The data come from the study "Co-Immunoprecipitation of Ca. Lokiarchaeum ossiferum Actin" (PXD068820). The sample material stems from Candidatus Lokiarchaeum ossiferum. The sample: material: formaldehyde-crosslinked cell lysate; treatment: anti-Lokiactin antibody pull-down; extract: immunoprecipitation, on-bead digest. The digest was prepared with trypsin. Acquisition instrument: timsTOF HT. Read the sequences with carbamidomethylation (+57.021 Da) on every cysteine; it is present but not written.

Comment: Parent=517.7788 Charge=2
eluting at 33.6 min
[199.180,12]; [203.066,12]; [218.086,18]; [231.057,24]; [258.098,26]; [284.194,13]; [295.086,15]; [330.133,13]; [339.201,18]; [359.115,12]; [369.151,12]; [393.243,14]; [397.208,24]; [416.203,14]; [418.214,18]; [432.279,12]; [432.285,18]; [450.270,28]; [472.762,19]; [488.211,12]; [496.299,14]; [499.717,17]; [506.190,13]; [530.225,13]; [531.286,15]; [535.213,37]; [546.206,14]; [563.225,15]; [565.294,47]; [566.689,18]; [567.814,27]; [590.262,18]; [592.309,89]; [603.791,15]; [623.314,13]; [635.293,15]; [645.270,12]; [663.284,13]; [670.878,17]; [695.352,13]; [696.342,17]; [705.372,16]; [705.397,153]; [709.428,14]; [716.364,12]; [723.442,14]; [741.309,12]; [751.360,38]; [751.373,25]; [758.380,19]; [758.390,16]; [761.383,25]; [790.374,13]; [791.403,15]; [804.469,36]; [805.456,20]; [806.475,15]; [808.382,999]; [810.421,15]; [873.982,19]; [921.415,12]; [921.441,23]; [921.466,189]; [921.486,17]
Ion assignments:
199.180  a2
284.194  b3
450.270  y4
565.294  y5
751.360  y7
790.374  y8-H2O
808.382  y8
921.466  y9
First choice: IIGGEDGFVK (0.99)
Modified residues: none
Molecular formula: C47H75N11O15
Theoretical neutral mass: 1033.5444 Da
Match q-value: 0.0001
Source protein: Sulfide dehydrogenase subunit alpha (NEF87_003529, A0ABY6HUQ2)
Organism: Candidatus Lokiarchaeum
Precursor neutral mass: 1033.543 Da
Order taken from the database: G4-E5, G7-K10